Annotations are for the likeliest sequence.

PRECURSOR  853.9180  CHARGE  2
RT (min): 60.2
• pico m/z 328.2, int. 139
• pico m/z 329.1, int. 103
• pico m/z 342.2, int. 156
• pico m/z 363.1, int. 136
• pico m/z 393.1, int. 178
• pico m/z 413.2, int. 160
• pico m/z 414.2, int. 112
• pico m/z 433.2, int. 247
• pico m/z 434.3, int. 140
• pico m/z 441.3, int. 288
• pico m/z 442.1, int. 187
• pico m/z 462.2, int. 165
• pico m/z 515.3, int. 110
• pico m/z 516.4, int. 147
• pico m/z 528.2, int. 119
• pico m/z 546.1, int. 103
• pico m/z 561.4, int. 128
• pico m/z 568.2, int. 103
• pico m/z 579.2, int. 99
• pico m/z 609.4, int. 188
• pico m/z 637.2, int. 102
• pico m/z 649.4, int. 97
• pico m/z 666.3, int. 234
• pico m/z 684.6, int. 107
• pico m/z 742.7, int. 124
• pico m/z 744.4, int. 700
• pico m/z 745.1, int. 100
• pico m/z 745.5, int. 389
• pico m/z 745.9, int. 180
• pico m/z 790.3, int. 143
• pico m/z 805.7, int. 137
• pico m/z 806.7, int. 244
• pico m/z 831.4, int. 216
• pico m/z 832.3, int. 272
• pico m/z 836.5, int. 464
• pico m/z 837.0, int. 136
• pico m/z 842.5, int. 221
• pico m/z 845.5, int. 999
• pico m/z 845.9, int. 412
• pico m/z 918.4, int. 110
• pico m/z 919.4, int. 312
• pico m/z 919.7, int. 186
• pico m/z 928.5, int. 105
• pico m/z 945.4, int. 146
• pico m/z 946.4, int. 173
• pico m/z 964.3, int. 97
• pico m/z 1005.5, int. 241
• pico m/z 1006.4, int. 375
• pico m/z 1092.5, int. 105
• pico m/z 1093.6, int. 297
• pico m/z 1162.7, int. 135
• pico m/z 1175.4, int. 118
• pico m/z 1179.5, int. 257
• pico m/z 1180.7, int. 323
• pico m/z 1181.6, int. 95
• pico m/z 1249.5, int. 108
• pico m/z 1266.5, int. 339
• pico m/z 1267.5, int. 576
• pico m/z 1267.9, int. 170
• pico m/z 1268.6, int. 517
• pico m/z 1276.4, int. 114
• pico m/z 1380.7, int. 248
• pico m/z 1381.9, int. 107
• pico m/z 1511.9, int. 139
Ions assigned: 328.2 [b3], 413.2 [a4], 433.2 [y4], 441.3 [b4], 528.2 [b5], 744.4 [y7], 831.4 [y8], 845.9 [precursor-NH3^2], 918.4 [y9], 945.4 [b10-H2O], 1005.5 [y10], 1092.5 [y11], 1179.5 [y12], 1266.5 [y13]
Peptide call: VPMISSSSSSPTLSNGR (prob. 99%)
PTMs: none
Formula: C69H119N21O27S
Error: -5.3 ppm
Explained intensity: 25%
Bonds covered: 9 of 16
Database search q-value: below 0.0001
Protein: Receptor ligand binding region domain-containing protein (AB1Y20_022496, A0AB34JJQ2)
Stretches of unproven order: V1-M3, P11-L13, S14-R17

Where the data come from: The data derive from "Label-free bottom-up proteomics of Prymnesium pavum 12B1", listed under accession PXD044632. The sample under study is from Prymnesium parvum. Recorded for this sample: strain: 12B1; material: lyophilized cell pellet; extract: tryptic peptides (urea/SDS lysate). The sample was digested using trypsin. The spectra come from Orbitrap Fusion, and fragmentation was by CID. Expect fragment mass errors of up to 0.5 m/z.